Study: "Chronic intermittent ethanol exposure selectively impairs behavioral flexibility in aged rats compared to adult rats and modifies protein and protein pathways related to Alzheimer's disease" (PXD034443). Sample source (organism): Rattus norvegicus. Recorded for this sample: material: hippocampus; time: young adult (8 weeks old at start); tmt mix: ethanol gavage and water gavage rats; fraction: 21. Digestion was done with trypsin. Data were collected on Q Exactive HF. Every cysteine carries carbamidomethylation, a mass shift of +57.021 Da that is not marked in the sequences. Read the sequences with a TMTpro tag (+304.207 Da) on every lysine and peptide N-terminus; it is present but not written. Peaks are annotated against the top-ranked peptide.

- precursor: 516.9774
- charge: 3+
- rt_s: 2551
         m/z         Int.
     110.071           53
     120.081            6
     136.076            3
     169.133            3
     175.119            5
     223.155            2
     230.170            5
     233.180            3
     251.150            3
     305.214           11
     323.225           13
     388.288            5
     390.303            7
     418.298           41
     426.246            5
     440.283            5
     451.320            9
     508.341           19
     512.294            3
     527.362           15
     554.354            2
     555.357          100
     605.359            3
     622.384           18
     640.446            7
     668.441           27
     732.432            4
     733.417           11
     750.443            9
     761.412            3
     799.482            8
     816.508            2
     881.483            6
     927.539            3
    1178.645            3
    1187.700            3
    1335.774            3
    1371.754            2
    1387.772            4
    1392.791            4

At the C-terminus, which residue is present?
Lysine, K.

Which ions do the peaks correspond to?
451.320 y1 +K, 508.341 y2 +G, 622.384 y3 +N, 750.443 y4 +Q, 881.483 y5 +M, 418.298 b1 +I, 555.357 b2 +H, 668.441 b3 +L, 799.482 b4 +M, 927.539 b5 +Q, 605.359 y3-NH3, 732.432 y4-H2O, 733.417 y4-NH3, 512.294 b6-H2O(2+), 390.303 a1, 527.362 a2, 640.446 a3, 223.155 internal-HL-CO, 251.150 internal-HL, 110.071 Imm-H, 305.214 cleaved tag

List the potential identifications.
IHLMQNGK, 99%

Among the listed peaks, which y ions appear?
y1, y2, y3, y4 and y5.

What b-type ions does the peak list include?
b1, b2, b3, b4 and b5.